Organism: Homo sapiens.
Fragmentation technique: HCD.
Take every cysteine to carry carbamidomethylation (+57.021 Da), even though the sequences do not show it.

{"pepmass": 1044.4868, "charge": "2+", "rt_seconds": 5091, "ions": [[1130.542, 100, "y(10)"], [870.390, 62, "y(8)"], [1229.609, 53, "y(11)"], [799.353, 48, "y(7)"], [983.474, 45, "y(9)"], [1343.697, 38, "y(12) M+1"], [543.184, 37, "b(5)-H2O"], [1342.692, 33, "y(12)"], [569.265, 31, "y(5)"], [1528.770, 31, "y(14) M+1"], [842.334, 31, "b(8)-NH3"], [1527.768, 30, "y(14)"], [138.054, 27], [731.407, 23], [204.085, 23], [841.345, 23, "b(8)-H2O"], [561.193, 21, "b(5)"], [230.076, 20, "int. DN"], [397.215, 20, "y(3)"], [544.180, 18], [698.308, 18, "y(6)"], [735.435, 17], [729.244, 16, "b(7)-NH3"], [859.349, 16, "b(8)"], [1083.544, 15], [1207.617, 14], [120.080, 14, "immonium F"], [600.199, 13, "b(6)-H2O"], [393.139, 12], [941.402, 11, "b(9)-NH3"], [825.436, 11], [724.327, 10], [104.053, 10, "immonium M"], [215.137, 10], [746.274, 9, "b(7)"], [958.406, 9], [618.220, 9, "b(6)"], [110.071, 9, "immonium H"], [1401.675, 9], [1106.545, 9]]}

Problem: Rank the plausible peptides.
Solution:
* EMDNAGQLVFLATEGDHLQ (confident, 99%)

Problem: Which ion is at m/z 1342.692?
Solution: You are looking at y(12) at m/z 1342.692, which corresponds to the last 12 residues (LVFLATEGDHLQ), charge 1+.

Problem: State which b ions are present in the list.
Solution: b5, b6, b7 and b8.